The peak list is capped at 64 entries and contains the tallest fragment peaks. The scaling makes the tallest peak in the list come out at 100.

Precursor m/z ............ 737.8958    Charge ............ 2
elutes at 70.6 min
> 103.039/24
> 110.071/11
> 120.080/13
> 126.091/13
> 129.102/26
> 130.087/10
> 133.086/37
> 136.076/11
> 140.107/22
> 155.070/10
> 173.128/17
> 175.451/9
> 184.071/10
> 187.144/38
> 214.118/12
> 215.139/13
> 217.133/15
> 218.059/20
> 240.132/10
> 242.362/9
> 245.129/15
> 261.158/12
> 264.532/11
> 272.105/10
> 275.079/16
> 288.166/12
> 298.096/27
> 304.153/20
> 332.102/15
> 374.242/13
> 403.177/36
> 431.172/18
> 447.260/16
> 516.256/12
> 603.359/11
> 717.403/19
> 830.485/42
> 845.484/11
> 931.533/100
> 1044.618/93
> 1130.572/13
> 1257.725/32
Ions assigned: y7 (931.533); y8 (1044.618); y6 (830.485); IT-28 internal (187.144); a5 (403.177); y11 (1257.725); b2 (218.059); y5 (717.403); b5 (431.172); y3 (447.260); b3 (275.079); b4 (332.102); Imm-F (120.080); IT internal (215.139); GGV internal (214.118); y4 (603.359)
Proposed peptide: GC[Carbamidomethyl]GGVITLNRPK[Propionyl]F
Probability correct: 0.90
PTMs: carbamidomethylation on C2 and propionylation on K12 | Molecular formula: C65H107N19O18S | Explained intensity: 56% | Protein's organism: Mus musculus | Observed mass: 1473.777 Da | Order not fixed by the main ion series: G1-C2, P11-F13

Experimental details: This one is from Mus musculus. Sample conditions: strain: 3T3-L1; material: differentiating adipocyte cells; extract: acetyl-lysine peptide immunoaffinity enrichment. Proteins were cut into peptides with trypsin. Analysis was carried out on Q Exactive HF.